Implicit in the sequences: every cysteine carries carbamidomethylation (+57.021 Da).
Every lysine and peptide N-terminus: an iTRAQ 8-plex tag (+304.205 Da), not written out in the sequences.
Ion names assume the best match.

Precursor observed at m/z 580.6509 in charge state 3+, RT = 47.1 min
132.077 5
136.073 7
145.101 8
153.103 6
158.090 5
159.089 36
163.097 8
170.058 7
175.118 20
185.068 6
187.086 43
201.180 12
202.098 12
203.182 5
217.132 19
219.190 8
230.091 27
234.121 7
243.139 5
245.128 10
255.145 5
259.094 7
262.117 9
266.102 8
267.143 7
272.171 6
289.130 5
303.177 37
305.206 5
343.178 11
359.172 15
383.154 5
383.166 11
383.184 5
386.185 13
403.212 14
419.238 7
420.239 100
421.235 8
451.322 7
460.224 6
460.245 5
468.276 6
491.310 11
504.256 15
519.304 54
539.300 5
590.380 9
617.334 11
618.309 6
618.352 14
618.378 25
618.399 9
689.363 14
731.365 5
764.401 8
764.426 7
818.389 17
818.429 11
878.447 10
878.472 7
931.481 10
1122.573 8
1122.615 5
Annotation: 175.12 y1 | 403.21 y3 | 504.26 y4 | 617.33 y5 | 764.40 y6 | 878.45 y7 | 1122.57 y9 | 420.24 b1 | 519.30 b2 | 618.38 b3 | 158.09 y1-17 | 289.13 y2-17 | 386.19 y3-17 | 491.31 a2 | 590.38 a3 | 359.17 PFN internal
What it could be:
#1 DVVPFNFLTPMR | 0.99
Modifications: only the fixed ones | Chemical formula: C74[13C]7H126N19[15N]O20S | Monoisotopic mass: 1738.9383 Da | Mass error: -4.3 ppm | Source protein: 2-hydroxyacyl-CoA lyase (Ahy_B05g074426, A0A444YYV3) | Protein positions: 371-382 | Protein's organism: Arachis hypogaea | Observed mass: 1738.931 Da | Stretches of unproven order: P4-F5, P10-M11

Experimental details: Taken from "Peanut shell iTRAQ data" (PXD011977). The sample was obtained from Arachis hypogaea. Sample conditions: run type: fraction series; material: shell; extract: high-pH reversed-phase peptide fraction; itraq channels: mixed treatment conditions. The digesting enzyme was trypsin. Acquired on TripleTOF 5600.